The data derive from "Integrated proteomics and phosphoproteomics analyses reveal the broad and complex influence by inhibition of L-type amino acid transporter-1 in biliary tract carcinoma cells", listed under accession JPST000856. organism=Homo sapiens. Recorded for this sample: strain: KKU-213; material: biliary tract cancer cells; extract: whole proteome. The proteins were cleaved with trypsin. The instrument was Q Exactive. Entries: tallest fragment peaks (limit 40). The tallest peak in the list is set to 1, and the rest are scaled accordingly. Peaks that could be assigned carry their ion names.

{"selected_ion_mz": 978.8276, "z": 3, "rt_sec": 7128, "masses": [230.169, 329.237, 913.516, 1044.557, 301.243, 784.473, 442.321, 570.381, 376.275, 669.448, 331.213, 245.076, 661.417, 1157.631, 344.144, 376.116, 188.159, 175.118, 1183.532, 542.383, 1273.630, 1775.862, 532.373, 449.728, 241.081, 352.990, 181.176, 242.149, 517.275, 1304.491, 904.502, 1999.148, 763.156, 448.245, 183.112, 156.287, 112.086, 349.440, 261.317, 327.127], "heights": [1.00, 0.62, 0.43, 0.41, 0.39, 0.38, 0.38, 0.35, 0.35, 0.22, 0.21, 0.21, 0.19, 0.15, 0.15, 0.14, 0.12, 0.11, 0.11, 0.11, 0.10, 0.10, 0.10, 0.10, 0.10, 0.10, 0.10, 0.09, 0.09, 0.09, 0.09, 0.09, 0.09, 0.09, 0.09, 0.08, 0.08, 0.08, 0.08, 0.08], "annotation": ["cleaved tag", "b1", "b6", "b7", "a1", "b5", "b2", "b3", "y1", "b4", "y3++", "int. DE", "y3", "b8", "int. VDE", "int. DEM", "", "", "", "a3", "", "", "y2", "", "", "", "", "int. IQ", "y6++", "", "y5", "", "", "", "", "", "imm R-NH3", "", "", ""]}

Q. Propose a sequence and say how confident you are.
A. (+229.16)-VIQVDEMIVEEEEEEENERK(+229.16)
How sure: 99%
Competing matches: none found

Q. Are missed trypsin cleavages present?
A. 1, on the C-terminal side of R19.

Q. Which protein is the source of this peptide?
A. Borealin (CDCA8, Q53HL2), residues 116 to 135.

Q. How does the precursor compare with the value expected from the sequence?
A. The error is +1.0 ppm relative to the theoretical m/z of 978.8267.